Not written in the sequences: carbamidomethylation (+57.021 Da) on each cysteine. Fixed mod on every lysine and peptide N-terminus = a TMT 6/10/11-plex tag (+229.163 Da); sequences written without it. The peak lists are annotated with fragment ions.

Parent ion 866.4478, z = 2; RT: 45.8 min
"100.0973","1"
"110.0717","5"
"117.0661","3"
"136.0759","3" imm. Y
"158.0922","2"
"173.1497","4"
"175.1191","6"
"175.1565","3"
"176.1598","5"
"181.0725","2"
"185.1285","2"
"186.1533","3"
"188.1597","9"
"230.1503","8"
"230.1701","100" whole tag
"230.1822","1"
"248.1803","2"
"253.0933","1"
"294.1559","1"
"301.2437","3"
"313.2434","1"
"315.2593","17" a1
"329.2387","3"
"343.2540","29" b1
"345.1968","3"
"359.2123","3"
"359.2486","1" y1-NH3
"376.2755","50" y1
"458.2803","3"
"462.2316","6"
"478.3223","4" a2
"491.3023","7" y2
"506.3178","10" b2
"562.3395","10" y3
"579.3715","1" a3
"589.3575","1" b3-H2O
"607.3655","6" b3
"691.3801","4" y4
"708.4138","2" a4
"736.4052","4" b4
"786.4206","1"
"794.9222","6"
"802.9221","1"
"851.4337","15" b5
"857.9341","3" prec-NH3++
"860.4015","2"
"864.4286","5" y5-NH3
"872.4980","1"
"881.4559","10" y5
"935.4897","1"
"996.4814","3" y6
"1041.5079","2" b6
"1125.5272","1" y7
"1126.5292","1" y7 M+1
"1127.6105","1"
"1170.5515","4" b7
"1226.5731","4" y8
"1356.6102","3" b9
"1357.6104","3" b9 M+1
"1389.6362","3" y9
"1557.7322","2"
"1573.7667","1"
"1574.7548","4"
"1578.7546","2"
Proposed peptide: LYTEDW(kyn)EADK - highly likely, 90%
Formula: C72[13C]8H120N14[15N]2O26
Mass error: +2.4 ppm
Explained intensity: 75%
Backbone bonds with an ion: 9 of 9
Stretches of unproven order: none

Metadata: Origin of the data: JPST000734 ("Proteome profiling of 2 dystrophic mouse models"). Source organism: Mus musculus. Sample conditions: strain: C57BL/6 background; material: tibialis anterior muscle; health: mixed: healthy and Duchenne muscular dystrophy models; time: 16 weeks of age; multiplexed genotypes: wild type, mdx, mdx52 (3 mice each); fraction: IEF fraction 15. enzyme=trypsin. The instrument was Q Exactive, and the fragmentation method was HCD.